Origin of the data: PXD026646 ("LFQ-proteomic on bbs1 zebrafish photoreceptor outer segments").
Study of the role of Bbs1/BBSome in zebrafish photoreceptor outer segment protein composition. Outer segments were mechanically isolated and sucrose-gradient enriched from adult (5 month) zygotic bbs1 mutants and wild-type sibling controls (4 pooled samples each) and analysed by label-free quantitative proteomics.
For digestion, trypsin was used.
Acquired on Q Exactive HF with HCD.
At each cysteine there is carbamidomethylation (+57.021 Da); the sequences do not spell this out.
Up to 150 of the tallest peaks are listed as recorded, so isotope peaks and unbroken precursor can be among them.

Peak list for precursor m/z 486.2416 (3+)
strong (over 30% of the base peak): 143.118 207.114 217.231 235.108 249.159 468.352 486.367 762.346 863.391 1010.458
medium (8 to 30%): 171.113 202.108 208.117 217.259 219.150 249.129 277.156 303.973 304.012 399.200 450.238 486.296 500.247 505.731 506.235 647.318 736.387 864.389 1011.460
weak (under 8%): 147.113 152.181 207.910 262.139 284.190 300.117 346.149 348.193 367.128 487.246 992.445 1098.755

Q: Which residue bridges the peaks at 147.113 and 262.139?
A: Spacing 115.026 -> aspartate (D), residue mass 115.027.

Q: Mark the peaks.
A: 147.113 [y1]; 262.139 [y2]; 399.200 [y3]; 500.247 [y4]; 647.318 [y5]; 762.346 [y6]; 863.391 [y7]; 1010.458 [y8]; 505.731 [y8++]; 277.156 [b2]; 348.193 [b3]; 992.445 [y8-H2O]; 249.159 [a2]; 143.118 [internal-AV-CO]; 171.113 [internal-AV]; 207.114 [internal-YA-CO]; 235.108 [internal-YA]; 208.117 [internal-YA-CO isotope]; 506.235 [y8++ isotope]; 864.389 [y7 isotope]; 1011.460 [y8 isotope]

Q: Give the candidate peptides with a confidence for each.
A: IYAVFTDFTHDK
Confidence in the match: 0.99
Alternative assignments: -

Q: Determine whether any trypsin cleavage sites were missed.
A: Zero.

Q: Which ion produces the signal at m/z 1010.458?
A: m/z 1010.458 is y8: the last 8 residues (FTDFTHDK), charge 1+.